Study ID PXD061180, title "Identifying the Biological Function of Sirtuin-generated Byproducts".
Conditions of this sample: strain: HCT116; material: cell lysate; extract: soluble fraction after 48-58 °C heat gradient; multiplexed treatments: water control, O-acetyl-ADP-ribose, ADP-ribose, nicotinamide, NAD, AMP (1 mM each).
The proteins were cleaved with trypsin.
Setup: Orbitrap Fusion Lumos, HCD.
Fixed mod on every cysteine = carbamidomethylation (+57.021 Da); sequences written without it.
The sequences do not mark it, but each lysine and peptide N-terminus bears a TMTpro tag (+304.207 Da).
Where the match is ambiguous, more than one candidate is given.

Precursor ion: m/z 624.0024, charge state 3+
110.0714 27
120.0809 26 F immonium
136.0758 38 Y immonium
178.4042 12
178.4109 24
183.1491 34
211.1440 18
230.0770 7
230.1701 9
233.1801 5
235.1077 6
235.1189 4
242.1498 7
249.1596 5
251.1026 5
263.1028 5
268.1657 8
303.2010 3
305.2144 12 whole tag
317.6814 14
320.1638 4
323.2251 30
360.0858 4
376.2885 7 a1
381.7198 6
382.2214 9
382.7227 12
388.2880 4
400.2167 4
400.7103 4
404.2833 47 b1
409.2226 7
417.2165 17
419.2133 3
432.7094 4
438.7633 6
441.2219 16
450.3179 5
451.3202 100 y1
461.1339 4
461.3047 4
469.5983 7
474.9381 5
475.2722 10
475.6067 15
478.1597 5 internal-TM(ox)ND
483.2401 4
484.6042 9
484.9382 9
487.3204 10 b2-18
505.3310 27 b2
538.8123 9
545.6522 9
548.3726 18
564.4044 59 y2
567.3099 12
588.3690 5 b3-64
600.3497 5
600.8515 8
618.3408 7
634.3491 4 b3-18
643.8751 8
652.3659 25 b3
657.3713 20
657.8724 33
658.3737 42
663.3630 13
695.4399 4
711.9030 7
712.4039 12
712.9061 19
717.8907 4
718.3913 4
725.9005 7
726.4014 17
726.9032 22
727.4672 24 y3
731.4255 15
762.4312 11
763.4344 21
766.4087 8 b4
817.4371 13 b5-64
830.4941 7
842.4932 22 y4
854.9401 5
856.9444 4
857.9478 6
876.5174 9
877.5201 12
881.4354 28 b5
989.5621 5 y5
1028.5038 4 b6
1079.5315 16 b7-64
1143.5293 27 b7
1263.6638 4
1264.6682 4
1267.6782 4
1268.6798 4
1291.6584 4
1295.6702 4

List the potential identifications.
VTM(ox)NDFDYLK - 0.99

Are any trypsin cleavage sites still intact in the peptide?
Zero missed sites.